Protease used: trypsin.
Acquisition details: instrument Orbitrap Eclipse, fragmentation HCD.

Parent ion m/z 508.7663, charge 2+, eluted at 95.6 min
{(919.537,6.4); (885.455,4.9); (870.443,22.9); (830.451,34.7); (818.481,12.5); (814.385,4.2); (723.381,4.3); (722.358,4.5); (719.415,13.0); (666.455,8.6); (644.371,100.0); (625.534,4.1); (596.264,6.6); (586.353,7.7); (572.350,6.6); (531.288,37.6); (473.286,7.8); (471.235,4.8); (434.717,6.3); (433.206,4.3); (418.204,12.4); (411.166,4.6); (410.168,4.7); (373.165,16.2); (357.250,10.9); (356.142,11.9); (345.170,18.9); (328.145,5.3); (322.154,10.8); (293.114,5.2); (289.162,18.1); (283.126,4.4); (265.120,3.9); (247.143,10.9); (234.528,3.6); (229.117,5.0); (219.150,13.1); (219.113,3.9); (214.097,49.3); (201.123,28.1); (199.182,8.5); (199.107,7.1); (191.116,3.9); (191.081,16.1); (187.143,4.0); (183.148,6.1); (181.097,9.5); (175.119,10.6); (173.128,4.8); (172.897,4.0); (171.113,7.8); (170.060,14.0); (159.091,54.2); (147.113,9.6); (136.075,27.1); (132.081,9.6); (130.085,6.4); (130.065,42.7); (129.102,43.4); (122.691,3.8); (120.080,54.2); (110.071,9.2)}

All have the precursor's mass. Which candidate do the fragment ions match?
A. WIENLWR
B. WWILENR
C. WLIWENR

B, sequence WWILENR. Ion types: b and y; matched: 2 for A, 7 for B and 4 for C.

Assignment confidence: 0.99
Labelled peaks: 159.091 -> imm. W, 175.119 -> y1, 289.162 -> y2, 345.170 -> a2, 373.165 -> b2, 418.204 -> y3, 531.288 -> y4, 644.371 -> y5, 830.451 -> y6